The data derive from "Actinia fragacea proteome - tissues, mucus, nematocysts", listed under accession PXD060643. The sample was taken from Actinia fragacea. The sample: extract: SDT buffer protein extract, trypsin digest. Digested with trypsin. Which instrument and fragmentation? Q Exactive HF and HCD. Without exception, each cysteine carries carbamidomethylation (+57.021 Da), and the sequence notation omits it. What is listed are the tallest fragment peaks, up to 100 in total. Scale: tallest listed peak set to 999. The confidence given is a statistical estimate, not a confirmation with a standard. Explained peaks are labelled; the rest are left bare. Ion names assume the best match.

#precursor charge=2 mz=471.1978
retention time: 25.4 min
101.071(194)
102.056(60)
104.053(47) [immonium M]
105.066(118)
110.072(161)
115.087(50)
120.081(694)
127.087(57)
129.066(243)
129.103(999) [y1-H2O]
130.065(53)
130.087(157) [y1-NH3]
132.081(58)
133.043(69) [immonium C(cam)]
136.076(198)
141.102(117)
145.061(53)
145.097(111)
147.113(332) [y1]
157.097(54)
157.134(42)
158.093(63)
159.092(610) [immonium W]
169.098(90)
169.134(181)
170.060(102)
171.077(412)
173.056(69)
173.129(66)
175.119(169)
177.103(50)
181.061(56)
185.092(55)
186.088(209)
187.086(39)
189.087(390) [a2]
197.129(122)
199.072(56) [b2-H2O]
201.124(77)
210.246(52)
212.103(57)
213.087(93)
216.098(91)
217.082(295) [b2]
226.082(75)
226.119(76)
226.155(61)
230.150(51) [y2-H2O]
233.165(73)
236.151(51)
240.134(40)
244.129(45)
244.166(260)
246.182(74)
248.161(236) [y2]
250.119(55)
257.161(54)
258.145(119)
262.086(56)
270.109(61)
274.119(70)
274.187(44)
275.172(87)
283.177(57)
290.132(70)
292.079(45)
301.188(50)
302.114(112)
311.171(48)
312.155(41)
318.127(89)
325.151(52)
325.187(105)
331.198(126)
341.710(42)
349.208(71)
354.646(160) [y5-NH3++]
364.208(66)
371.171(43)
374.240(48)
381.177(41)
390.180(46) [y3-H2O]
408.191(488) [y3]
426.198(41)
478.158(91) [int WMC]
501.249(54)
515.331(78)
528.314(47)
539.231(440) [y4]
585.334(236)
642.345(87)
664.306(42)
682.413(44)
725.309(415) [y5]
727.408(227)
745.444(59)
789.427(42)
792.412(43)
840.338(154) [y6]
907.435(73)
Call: TDWMCTK
Probability: 0.99
Next best: none found
Modifications: only the fixed ones | Precursor mass error: +2.9 ppm | Intensity explained: 39% | Bonds covered: 6 of 6 | Order taken from the database: none